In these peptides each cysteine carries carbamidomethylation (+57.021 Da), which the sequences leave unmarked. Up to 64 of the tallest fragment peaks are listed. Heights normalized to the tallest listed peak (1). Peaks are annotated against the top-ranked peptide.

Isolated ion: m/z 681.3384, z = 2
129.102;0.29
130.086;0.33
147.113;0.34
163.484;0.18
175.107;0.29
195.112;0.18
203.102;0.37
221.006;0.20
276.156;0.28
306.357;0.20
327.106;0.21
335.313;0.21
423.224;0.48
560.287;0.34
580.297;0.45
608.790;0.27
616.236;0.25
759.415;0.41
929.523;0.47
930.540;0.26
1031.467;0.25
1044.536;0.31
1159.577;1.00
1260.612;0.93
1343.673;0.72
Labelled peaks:
  147.113 y1
  276.156 y2
  423.224 y3
  560.287 y4
  759.415 y6
  929.523 y8
  1044.536 y9
  1159.577 y10
  580.297 y10^2
  1260.612 y11
  203.102 b2
  129.102 y1-H2O
  130.086 y1-NH3
  175.107 a2
Match: TTDDGLKAHFEK [99%]
Mods: none; Molecular formula: C59H92N16O21; Monoisotopic mass: 1360.6623 Da; Mass error: -0.0 ppm; Matched intensity: 68%; Source protein: Heterogeneous nuclear ribonucleoprotein 87F (Hrb87F, P48810); Species: Drosophila melanogaster; Order taken from the database: G5-L6, K7-A8

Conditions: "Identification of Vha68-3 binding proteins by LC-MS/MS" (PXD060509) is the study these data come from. The sample under study is from Drosophila melanogaster. Recorded for this sample: strain: S2 cell line; material: cells; extract: anti-HA immunoprecipitate, in-gel digest. The protease here was trypsin. Measurements were performed with Orbitrap Fusion Lumos as the instrument. Fragment m/z values are singly charged equivalents where a charge could be assigned, and as recorded otherwise.